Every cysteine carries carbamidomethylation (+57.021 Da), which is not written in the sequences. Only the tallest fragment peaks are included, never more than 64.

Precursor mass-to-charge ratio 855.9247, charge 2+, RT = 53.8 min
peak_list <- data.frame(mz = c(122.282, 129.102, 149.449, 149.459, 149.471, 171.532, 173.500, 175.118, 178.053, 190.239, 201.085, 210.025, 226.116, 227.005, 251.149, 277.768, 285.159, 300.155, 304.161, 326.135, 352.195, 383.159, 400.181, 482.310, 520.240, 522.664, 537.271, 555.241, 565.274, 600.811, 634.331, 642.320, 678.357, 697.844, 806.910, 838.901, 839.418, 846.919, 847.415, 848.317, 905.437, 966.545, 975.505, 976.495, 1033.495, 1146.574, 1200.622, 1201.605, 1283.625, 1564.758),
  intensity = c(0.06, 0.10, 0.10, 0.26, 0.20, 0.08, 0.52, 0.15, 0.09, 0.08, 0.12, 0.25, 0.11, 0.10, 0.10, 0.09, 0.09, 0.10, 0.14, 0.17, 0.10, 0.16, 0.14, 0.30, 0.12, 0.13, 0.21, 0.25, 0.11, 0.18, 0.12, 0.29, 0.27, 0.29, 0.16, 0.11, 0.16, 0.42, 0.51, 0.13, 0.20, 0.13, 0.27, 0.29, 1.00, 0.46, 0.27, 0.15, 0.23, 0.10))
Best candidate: EAVQHLGASANLSEER
Match probability: 0.99
Mods: none
Chemical formula: C70H115N23O27
Calculated mass: 1709.8333 Da
Precursor error: +0.9 ppm
Backbone bonds with an ion: 9 of 15
Protein's organism: Mus musculus
Measured neutral mass: 1709.835 Da
Interpreted peaks: y10 (1033.50), precursor-NH3^2 (847.42), y11 (1146.57), precursor-H2O^2 (846.92), y13-NH3^2 (697.84), y12^2 (642.32), b6 (678.36), y12 (1283.63), y8 (905.44), y1 (175.12), y2 (304.16), y4 (520.24), b2 (201.09), b5 (565.27), y15-NH3 (1564.76), HL internal (251.15), b3 (300.16)

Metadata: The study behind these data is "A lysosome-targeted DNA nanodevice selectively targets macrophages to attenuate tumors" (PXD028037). In terms of species, the sample is from Mus musculus. Digestion of the proteins employed trypsin. Note that the data were acquired on Orbitrap Fusion Lumos with HCD fragmentation.